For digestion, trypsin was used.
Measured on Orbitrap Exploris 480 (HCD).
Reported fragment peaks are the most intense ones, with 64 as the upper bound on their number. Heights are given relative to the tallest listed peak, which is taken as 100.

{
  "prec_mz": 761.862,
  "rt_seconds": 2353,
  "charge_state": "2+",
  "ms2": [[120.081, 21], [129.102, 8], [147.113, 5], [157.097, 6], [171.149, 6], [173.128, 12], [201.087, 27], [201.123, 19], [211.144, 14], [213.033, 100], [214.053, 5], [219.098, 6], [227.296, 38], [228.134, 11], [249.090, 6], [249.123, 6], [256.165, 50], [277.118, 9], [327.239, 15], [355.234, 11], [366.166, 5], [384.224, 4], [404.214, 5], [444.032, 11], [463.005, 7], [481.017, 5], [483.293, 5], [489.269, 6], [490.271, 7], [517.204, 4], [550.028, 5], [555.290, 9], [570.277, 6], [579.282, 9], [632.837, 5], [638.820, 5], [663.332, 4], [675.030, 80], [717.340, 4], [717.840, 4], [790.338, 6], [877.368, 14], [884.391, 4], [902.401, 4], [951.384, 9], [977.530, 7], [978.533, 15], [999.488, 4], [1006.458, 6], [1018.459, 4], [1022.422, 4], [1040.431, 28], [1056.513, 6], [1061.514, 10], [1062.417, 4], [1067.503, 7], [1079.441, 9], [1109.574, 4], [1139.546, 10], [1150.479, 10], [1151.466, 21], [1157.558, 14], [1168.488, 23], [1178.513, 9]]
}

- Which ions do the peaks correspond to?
  y2 219.10; y3 366.17; y7 790.34; y8 877.37; y9 1040.43; y10 1168.49; b2 157.10; b3 256.17; b4 355.23; b5 483.29; b9 999.49; b10 1056.51; b11 1157.56; b11(2+) 579.28; b13(2+) 717.34; y2-H2O 201.09; y9-H2O 1022.42; y10-H2O 1150.48; y10-NH3 1151.47; b11-H2O 1139.55; b11-H2O(2+) 570.28; a2 129.10; a4 327.24; GVVQ internal 384.22; YSHE internal 517.20; imm F 120.08; b13(2+) M+1 717.84

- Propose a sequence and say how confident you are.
  VGVVQYSHEGTFEA
Estimated confidence: 99%
Next best: none

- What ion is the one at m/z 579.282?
  At m/z 579.282 the ion is b11(2+), which denotes the first 11 residues (VGVVQYSHEGT), charge 2+.

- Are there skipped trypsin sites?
  No, none.

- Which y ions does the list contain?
  y2, y3, y7, y8, y9 and y10.

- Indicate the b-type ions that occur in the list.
  b2, b3, b4, b5, b9, b10, b11 and b13.